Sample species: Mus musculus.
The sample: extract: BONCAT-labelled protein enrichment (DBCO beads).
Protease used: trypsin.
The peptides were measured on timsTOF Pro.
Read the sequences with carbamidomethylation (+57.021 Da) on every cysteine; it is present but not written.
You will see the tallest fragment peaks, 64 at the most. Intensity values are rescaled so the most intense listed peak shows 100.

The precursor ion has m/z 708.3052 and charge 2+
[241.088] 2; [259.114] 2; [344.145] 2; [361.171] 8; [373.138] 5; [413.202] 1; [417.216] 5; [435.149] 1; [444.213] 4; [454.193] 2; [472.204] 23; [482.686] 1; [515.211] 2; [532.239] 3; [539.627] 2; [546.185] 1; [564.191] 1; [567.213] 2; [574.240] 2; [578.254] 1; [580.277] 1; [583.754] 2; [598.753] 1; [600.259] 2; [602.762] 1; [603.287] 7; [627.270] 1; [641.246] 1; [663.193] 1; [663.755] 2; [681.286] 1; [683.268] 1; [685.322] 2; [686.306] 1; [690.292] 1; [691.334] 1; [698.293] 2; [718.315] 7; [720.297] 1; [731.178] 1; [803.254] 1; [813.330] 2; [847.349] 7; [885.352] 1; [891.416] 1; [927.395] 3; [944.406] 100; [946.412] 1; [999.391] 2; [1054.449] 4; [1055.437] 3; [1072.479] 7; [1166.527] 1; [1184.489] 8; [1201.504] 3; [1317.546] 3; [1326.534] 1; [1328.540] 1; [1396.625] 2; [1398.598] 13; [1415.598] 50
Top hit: VDEQPEDADNQR
How sure: 99%
Protein match: Voltage-dependent N-type calcium channel subunit alpha-1B (Cacna1b, O55017) | Organism: Mus musculus | Precursor neutral mass: 1414.596 Da | Order not shown by the fragments: V1-D2, N10-R12
Annotation: 344.15 b3, 373.14 internal-DEQ, 417.22 y3, 454.19 b4-H2O, 472.20 b4, 515.21 y4-NH3, 532.24 y4, 603.29 y5, 681.29 b6-NH3, 698.29 b6, 718.32 y6, 813.33 b7, 847.35 y7, 927.40 y8-NH3, 944.41 y8, 999.39 b9, 1054.45 y9-H2O, 1055.44 y9-NH3, 1072.48 y9, 1184.49 y10-NH3, 1201.50 y10, 1415.60 parent